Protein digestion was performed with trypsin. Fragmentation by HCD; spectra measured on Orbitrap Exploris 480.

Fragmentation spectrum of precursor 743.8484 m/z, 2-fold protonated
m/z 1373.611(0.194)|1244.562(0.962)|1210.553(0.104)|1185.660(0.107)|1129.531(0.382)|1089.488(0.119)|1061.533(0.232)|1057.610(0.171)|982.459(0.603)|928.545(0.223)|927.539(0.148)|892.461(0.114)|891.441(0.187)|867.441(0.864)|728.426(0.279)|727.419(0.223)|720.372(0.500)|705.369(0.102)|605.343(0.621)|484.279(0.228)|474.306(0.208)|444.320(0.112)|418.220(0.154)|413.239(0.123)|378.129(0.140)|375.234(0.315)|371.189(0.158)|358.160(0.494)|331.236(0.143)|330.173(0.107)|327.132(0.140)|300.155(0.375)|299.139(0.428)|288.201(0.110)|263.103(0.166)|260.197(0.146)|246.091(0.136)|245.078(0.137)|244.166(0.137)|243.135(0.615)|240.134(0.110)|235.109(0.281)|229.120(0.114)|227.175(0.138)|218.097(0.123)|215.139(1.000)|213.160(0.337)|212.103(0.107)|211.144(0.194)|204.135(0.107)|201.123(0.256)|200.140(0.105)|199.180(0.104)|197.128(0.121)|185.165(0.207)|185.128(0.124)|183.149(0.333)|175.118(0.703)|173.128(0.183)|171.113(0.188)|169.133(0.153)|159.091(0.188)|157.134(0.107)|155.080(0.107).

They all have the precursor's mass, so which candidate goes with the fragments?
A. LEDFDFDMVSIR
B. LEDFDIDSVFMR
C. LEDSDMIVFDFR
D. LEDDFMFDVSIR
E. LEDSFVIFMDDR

A, which is LEDFDFDMVSIR.

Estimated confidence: near certain, 99%
Peak assignments: 173.13 = int(SI-CO), 175.12 = y1, 201.12 = int(SI), 215.14 = a2, 235.11 = int(DF-CO), 243.14 = b2, 245.08 = int(ED), 263.10 = int(DF), 288.20 = y2, 358.16 = b3, 375.23 = y3, 378.13 = int(DFD), 474.31 = y4, 605.34 = y5, 720.37 = y6, 867.44 = y7, 982.46 = y8, 1129.53 = y9, 1244.56 = y10, 1373.61 = y11